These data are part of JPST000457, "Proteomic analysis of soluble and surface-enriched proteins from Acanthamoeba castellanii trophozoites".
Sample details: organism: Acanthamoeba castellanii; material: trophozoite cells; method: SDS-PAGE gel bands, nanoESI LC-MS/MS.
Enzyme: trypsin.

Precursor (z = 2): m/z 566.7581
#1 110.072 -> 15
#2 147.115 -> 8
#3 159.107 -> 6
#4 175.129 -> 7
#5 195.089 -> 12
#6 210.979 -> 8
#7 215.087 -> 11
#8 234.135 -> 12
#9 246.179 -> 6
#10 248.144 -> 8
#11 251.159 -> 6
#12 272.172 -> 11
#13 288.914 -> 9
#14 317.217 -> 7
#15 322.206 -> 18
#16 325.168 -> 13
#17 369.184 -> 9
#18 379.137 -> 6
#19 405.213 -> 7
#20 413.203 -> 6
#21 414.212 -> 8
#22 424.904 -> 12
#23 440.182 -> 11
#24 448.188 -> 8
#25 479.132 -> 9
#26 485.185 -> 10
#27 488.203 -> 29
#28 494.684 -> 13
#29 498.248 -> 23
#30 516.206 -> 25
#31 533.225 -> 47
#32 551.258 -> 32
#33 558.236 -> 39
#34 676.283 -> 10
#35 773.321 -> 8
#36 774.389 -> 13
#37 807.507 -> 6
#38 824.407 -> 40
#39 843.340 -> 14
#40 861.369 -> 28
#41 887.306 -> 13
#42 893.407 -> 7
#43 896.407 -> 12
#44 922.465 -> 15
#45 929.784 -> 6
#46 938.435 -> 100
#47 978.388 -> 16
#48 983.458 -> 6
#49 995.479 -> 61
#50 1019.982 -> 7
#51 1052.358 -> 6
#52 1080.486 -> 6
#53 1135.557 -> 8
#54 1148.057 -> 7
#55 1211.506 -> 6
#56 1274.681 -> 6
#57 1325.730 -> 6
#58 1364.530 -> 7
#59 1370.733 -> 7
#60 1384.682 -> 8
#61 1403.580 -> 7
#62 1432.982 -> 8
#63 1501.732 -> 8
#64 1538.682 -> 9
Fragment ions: 938.435 y8, 995.479 y9, 533.225 b5, 824.407 y7, 861.369 b8, 516.206 b5-17, 498.248 y9^2, 110.072 immonium H, 843.340 b8-18, 195.089 b2, 272.172 y2, 369.184 y6^2, 379.137 b4-17
Best hit: HGNSHQGE(me)PR
Estimated confidence: 85%
Other candidates: none in contention
Mods: methylation on E8
Explained intensity: 43%
Order not shown by the fragments: Q6-E8, P9-R10